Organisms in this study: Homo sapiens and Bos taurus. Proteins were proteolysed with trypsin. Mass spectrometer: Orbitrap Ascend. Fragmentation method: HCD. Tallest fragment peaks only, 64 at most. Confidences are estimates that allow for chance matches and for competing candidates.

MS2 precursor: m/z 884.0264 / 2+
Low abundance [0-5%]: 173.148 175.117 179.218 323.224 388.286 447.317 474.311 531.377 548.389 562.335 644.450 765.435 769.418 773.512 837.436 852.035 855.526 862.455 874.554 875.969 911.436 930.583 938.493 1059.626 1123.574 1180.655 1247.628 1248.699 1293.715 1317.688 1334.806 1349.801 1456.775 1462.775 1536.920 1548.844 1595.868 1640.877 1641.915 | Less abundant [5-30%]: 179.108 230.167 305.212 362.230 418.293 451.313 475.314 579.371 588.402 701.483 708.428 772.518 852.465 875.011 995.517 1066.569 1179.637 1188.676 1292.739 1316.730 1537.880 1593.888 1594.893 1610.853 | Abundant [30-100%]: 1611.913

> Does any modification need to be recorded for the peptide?
Yes, record a TMTpro tag on the N-terminus and a TMTpro tag on K11.

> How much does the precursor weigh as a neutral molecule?
1766.038 Da, obtained as 2 × (m/z − 1.00728).

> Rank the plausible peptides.
(+304.21)-GIILAGTEEQK(+304.21), probability 99%

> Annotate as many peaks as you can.
305.212 -> tag ion | 362.230 -> b_1 | 447.317 -> a_2 | 451.313 -> y_1 | 475.314 -> b_2 | 579.371 -> y_2 | 588.402 -> b_3 | 701.483 -> b_4 | 708.428 -> y_3 | 772.518 -> b_5 | 875.011 -> p-H2O^2 | 930.583 -> b_7 | 938.493 -> y_5 | 995.517 -> y_6 | 1059.626 -> b_8 | 1066.569 -> y_7 | 1179.637 -> y_8 | 1188.676 -> b_9 | 1292.739 -> y_9 | 1316.730 -> b_10

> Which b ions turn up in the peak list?
b1, b2, b3, b4, b5, b7, b8, b9 and b10.

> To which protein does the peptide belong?
Complex I assembly factor ACAD9, mitochondrial (ACAD9, Q9H845, Homo sapiens), residues 152 to 162.

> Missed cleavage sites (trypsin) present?
No, none.